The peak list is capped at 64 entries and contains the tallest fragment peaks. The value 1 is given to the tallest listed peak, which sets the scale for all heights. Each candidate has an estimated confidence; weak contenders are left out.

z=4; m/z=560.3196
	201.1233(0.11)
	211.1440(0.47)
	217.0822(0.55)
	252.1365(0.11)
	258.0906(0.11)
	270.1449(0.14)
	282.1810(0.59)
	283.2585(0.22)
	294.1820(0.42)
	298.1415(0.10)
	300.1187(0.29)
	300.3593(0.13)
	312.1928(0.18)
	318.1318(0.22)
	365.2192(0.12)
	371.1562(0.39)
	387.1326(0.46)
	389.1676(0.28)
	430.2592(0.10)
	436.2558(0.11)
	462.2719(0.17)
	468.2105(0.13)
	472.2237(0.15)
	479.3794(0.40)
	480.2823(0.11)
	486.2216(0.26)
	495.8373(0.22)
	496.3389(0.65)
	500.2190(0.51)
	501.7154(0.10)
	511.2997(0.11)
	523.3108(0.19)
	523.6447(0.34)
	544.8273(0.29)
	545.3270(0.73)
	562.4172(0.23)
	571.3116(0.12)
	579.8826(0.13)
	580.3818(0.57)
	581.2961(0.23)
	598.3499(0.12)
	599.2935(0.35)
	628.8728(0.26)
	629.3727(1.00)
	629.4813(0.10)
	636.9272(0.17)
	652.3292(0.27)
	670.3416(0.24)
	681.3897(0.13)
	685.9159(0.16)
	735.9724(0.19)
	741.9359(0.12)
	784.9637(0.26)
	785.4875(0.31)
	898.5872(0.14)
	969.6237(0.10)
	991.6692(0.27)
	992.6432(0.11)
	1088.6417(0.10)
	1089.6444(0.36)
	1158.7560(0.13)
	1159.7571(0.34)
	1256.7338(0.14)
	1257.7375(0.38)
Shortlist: {"SETAPLAPTIPAPAEK(+4)T(ph)PVK(+4)K(+4)": "very strong, 99%"}
Modifications: a SILAC label on K16, phosphorylation on T17, a SILAC label on K20 and a SILAC label on K21 | Chemical formula: C97H153[2H]12N24O33P | Calculated mass: 2237.2462 Da | Precursor mass error: +1.4 ppm | Matched intensity: 69% | Backbone bonds with an ion: 10 of 20 | Source protein: Histone H1.3 (H1-3, P16402) | Taxon: Homo sapiens
Fragment annotation: internal-PL 211.1440 | b2 217.0822 | internal-TAP-H2O 252.1365 | internal-TAP 270.1449 | internal-APL 282.1810 | y2 283.2585 | internal-PTI-H2O 294.1820 | internal-PAE 298.1415 | b3-H2O 300.1187 | internal-PTI 312.1928 | b3 318.1318 | b4-H2O 371.1562 | b4 389.1676 | internal-PAEK(+4) 430.2592 | b5-H2O 468.2105 | y4 479.3794 | internal-PLAPT 480.2823 | b5 486.2216 | y9-H3PO4++ 496.3389 | y14+++ 523.6447 | y9++ 545.3270 | y5-H3PO4 562.4172 | y11-H3PO4++ 580.3818 | b6-H2O 581.2961 | internal-PAPAEK(+4) 598.3499 | y11++ 629.3727 | y12-H3PO4++ 636.9272 | b7-H2O 652.3292 | b7 670.3416 | y12++ 685.9159 | y14-H3PO4++ 735.9724 | y14++ 784.9637 | y9-H3PO4 991.6692 | y9 1089.6444 | y11-H3PO4 1159.7571 | y11 1257.7375

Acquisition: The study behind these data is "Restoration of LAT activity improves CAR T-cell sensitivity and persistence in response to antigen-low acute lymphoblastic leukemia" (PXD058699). The biological material was derived from Homo sapiens. Conditions of this sample: strain: Jurkat (CD22BBz CAR clone) co-incubated with NALM6; material: cells; time: 15 min co-incubation; extract: phosphopeptides (TiO2 and Fe-NTA enrichment); fraction: high pH fraction 6. Proteins were cut into peptides with trypsin. Acquired on Q Exactive HF-X with HCD.